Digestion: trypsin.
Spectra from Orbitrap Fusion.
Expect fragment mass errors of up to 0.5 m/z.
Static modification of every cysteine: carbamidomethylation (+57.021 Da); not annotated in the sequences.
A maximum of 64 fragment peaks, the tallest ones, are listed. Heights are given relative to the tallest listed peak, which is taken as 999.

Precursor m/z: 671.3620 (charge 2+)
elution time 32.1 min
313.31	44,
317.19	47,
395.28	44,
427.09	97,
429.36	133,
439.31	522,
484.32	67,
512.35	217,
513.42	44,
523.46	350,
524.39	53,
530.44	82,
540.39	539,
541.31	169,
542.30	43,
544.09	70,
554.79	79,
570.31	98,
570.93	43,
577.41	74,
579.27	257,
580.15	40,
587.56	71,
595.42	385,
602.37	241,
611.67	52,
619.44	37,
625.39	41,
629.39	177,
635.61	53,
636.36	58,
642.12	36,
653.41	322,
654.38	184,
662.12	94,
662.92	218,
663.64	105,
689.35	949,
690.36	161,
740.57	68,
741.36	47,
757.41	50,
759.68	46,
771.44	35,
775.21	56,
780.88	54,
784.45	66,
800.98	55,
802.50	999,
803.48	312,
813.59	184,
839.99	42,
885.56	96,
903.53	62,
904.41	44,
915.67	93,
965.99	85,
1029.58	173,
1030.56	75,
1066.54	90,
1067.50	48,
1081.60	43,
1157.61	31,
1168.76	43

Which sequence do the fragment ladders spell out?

The neutral mass calculated from the precursor m/z 671.3620 and charge 2+ is 1340.709 Da.

Reading the y ions from the C-terminus, with water plus a proton (19.018) as the start:
y? 439.31: +420.29 = a gap, left open
y? 602.37: +163.06 = Y
y? 689.35: +86.98 = S
y? 802.50: +113.15 = L/I
y? 915.67: +113.17 = L/I
y? 1029.58: +113.91 = N
y? 1157.61: +128.03 = K/Q
Remaining mass between the last y ion and MH+: 184.11 = a gap consistent with A + L/I, or P + S

The b ladder begins at 1.007 (a proton) and is read from the N-terminus:
b? 313.31: +312.30 = tentatively R + R
b? 540.39: +227.08 = a gap consistent with A + R, or K/Q + V, or L/I + N
b? 653.41: +113.02 = L/I
b? 740.57: +87.16 = S
b? 903.53: +162.96 = Y
b? 1066.54: +163.01 = Y
The whole peptide (MH+ - H2O) lies 257.17 above the last b ion, matching a gap consistent with A + W, or C(+57.02) + P, or E + K/Q, or R + T

These steps get as far as <184.11>(K/Q)NLLSYY<257.17>, leaving the gaps open. Each L may be isoleucine.

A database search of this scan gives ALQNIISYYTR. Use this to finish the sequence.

Gap 184.11 -> AL (184.121)
Gap 257.17 -> TR (257.149)
Calculated mass 1340.709 Da; observed 1340.709 Da.

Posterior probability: 0.99
Annotated peaks:
y6: 802.50
y5: 689.35
b5: 540.39
y3: 439.31
b6: 653.41
y6 M+1: 803.48
y9++: 579.27
y4: 602.37
a5: 512.35
y8: 1029.58
b5 M+1: 541.31
y5 M+1: 690.36
y9-H2O++: 570.31
b8-H2O: 885.56
y7: 915.67
b9: 1066.54
y8 M+1: 1030.56
b7: 740.57
y6-H2O: 784.45
b8: 903.53
b9 M+1: 1067.50
b8 M+1: 904.41
b3: 313.31
y9: 1157.61